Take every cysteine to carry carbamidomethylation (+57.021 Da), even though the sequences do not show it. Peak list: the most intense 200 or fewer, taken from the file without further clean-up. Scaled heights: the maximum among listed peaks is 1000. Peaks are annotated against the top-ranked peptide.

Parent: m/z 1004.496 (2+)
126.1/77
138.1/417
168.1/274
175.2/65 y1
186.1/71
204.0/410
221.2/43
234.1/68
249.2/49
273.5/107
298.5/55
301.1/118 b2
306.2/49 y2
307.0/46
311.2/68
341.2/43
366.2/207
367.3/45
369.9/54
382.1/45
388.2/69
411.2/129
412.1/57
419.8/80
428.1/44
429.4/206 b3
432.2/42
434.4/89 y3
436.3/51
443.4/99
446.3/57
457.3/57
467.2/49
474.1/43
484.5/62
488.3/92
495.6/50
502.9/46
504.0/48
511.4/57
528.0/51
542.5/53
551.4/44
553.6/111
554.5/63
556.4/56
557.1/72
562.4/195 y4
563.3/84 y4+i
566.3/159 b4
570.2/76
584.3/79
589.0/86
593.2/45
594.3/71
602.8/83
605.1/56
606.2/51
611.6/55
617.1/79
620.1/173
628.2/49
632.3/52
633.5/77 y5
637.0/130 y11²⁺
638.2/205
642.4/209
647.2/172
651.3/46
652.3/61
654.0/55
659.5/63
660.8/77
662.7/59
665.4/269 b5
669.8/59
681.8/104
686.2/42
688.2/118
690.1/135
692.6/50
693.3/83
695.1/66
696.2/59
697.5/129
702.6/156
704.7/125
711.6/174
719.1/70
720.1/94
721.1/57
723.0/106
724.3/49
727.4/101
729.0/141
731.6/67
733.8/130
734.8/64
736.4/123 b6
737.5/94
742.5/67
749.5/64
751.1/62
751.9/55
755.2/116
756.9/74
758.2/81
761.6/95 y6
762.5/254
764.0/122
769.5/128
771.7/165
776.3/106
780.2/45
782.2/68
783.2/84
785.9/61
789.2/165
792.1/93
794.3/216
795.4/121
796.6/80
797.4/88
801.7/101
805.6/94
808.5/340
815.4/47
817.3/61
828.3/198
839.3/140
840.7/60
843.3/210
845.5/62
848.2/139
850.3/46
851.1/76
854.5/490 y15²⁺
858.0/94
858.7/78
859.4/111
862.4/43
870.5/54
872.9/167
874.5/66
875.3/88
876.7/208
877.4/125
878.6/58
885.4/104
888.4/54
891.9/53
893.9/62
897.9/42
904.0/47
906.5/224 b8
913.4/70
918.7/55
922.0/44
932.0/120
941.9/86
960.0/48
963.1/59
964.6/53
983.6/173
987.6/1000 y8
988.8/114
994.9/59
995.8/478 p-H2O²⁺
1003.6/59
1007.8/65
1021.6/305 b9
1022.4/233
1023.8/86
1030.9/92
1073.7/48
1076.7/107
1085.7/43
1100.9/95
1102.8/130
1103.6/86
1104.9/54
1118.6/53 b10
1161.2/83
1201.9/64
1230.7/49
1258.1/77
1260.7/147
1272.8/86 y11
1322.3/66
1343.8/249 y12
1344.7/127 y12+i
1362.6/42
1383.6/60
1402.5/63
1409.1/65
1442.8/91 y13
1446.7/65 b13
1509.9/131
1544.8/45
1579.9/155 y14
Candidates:
1. HYQHVAAVDPEKAQQMR, 99%
Source protein: Amyloid beta precursor like protein 1 (APLP1, P51693)
Neutral mass: 2006.977 Da

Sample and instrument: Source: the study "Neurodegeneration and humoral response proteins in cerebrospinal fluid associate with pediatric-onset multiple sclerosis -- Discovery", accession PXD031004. The sample analysed here came from Homo sapiens. Recorded for this sample: material: cerebrospinal fluid; time: first demyelinating attack. The digesting enzyme was trypsin. Spectra from Orbitrap Fusion. Fragment tolerance: 0.5 m/z.